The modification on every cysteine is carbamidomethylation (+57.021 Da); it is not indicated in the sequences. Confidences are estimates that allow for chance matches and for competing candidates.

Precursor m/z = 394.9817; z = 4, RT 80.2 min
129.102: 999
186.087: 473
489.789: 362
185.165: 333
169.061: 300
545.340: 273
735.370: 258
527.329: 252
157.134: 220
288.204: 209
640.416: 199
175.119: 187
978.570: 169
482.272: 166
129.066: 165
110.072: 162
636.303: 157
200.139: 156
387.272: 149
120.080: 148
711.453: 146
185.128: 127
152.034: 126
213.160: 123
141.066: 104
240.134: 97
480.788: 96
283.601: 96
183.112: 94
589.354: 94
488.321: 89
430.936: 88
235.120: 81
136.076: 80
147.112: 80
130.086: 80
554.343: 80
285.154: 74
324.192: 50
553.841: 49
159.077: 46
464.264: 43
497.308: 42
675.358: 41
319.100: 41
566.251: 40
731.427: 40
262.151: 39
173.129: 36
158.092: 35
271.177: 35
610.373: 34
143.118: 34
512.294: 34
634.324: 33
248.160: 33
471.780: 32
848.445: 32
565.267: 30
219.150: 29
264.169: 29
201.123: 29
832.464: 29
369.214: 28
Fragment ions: 136.076 is imm(Y), 141.066 is b2-H2O, 158.092 is y1-NH3, 159.077 is b2, 175.119 is y1, 264.169 is y5-H2O^2, 271.177 is y2-NH3, 288.204 is y2, 387.272 is y3, 488.321 is y4, 527.329 is y5-H2O, 545.340 is y5, 565.267 is b5, 636.303 is b6, 640.416 is y6-H2O, 711.453 is y7-H2O, 735.370 is b7, 848.445 is b8
Interpretation: TGKYDAVIALGTVIR
Estimated confidence: 99%
Modified residues: none
Theoretical neutral mass: 1575.8984 Da
Mass error: -0.5 ppm
Matched intensity: 29%
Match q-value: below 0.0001
Residues whose order the peaks leave open: T1-G2, K3-D5, A9-L10

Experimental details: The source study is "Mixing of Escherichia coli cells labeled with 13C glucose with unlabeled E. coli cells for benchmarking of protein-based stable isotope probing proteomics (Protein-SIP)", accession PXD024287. Derived from Escherichia coli. Benchmark for protein-based stable isotope probing (Protein-SIP) algorithms. Escherichia coli was grown to near-complete labeling on M9 glucose in which 1% or 10% of the glucose was single-carbon (13C2) or fully labeled (13C1-6) 13C glucose, in triplicate cultures. Labeled cells were then mixed with unlabeled cells at fixed ratios (50% to 99% unlabeled) to test quantification of partial labeling. The enzyme used for digestion was trypsin. Mass spectrometer Q Exactive Plus, fragmentation HCD.